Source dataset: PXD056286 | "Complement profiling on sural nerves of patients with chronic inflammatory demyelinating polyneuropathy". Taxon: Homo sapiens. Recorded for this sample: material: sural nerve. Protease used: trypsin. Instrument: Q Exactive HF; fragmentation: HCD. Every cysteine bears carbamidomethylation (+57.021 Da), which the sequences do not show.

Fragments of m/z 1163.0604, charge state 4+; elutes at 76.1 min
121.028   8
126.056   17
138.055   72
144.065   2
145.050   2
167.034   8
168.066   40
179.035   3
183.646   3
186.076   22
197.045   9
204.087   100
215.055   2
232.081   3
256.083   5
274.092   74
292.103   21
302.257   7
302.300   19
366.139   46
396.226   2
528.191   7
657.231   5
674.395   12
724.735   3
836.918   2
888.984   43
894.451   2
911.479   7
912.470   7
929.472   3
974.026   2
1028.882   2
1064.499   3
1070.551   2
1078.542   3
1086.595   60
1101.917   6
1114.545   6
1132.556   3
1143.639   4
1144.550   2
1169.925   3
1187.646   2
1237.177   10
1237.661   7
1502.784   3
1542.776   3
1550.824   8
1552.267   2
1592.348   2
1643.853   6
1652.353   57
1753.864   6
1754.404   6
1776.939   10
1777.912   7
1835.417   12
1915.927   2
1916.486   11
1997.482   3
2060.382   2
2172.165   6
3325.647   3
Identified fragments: -
Candidate: unidentified
Precursor neutral mass: 4648.212 Da